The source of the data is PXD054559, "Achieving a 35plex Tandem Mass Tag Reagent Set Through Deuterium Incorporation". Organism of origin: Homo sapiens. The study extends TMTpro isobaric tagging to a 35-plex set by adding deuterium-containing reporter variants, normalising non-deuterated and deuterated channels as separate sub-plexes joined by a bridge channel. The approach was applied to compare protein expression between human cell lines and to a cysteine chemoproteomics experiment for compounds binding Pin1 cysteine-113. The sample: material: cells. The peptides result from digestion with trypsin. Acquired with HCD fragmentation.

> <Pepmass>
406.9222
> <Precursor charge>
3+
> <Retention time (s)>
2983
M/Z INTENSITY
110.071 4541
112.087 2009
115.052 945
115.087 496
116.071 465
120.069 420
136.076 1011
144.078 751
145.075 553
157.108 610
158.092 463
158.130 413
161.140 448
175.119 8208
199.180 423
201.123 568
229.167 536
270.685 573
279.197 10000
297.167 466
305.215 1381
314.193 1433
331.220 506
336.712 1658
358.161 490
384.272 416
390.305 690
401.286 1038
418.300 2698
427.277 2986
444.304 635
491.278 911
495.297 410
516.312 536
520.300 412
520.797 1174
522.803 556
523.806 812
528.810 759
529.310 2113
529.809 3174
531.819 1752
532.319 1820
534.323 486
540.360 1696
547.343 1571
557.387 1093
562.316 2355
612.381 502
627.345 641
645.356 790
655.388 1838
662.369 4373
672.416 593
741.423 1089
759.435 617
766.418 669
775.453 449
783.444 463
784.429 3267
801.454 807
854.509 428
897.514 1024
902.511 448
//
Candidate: [TMTpro]-LEDILRR, probability 0.50; [TMTpro]-IEDLLRR, probability 0.50
Observed mass: 1217.745 Da
Interpreted peaks (top candidate): 175.119 is y1 +R | 331.220 is y2 +R | 444.304 is y3 +L | 557.387 is y4 +I | 279.197 is y4++ | 672.416 is y5 +D | 336.712 is y5++ | 801.454 is y6 +E | 418.300 is b1 +[TMTpro]-L | 547.343 is b2 +E | 662.369 is b3 +D | 775.453 is b4 +I | 157.108 is y1-H2O | 158.092 is y1-NH3 | 314.193 is y2-NH3 | 427.277 is y3-NH3 | 540.360 is y4-NH3 | 270.685 is y4-NH3++ | 655.388 is y5-NH3 | 783.444 is y6-H2O | 784.429 is y6-NH3 | 390.305 is a1 | 358.161 is int. EDI | 112.087 is Imm-R-NH3 | 305.215 is tag ion